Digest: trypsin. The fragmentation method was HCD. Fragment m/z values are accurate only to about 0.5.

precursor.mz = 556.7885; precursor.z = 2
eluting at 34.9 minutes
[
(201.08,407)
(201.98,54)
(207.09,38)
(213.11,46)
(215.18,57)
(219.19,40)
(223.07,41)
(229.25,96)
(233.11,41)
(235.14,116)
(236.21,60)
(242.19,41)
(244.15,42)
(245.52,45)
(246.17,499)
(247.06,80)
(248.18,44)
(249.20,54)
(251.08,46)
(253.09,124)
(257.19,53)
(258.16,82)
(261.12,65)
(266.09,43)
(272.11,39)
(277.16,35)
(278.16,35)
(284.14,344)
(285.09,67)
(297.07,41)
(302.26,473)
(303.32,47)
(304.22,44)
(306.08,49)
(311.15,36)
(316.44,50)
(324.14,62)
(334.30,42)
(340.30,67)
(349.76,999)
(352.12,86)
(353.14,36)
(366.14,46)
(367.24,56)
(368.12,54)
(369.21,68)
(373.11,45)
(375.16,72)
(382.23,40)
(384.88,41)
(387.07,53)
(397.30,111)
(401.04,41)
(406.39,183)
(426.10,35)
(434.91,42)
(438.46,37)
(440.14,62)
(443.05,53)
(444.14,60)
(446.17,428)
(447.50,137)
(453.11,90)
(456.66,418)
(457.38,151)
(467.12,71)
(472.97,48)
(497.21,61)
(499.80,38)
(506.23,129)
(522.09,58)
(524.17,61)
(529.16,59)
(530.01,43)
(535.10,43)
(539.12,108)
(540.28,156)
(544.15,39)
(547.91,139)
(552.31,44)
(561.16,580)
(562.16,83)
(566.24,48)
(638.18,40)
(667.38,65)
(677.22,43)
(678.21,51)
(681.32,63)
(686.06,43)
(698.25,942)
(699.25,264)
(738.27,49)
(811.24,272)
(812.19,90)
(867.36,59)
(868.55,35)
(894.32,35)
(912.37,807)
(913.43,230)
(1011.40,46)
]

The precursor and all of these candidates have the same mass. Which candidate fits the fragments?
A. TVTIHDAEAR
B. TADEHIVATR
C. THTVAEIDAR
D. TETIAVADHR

TVTIHDAEAR, listed as A. Tally of matched b and y ions: 20 for A, 6 for B, 7 for C and 4 for D.

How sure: 0.99
Labelled peaks: 201.08 = b2+, 246.17 = y2+, 284.14 = b3-H2O+, 302.26 = b3+, 349.76 = y6++, 375.16 = y3+, 397.30 = y7-H2O++ or b4-H2O+, 406.39 = y7++, 446.17 = y4+, 456.66 = y8++, 506.23 = y9++, 544.15 = y5-NH3+, 547.91 = prec-H2O++, 552.31 = b5+, 561.16 = y5+, 562.16 = y5+ isotope, 698.25 = y6+, 699.25 = y6+ isotope, 738.27 = b7+, 811.24 = y7+, 812.19 = y7+ isotope, 867.36 = b8+, 868.55 = b8+ isotope, 912.37 = y8+, 913.43 = y8+ isotope, 1011.40 = y9+